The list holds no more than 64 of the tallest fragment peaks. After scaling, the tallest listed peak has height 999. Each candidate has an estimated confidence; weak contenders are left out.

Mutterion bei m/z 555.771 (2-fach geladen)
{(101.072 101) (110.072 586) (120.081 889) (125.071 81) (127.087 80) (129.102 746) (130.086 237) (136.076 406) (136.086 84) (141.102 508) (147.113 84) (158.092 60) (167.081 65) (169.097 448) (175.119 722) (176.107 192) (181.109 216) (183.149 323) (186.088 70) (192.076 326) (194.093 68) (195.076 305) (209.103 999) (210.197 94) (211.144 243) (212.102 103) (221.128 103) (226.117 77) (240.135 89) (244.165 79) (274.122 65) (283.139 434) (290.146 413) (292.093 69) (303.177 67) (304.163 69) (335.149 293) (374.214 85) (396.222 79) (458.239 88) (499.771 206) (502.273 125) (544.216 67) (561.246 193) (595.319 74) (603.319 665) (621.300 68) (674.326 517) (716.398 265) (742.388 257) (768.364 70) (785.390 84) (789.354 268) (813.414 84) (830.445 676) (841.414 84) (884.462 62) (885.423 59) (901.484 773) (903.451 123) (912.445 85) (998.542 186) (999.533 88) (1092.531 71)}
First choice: AHIDLPEC[Carbamidomethyl]R
Match confidence: 99%
Competing matches: -
Modifications: carbamidomethylation on C8 | Calculated monoisotopic mass: 1109.5288 Da | Explained intensity: 26% | Bond coverage: 6 of 8 | Protein: GTP cyclohydrolase II (PTTT1_LOCUS1315, A0A8J9T484)
Ion assignments:
- 110.07: imm(H)
- 158.09: y1-NH3
- 175.12: y1
- 181.11: a2
- 209.10: b2
- 335.15: y2
- 544.22: y4-NH3
- 561.25: y4
- 674.33: y5
- 789.35: y6
Probably mixed in: LPANLTQAQR [z=2] - b2 211.14, y2 303.18, y3 374.21, b4 396.22, y4 502.27, y5 603.32, y7 830.45, y8 901.48, y9 998.54

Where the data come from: The specimen is from Phaeodactylum tricornutum. Conditions of this sample: strain: Pt1 CCMP2561; material: cells; time: 7 days. The proteins had been digested by trypsin. Precursors were fragmented using HCD; instrument: Q Exactive HF.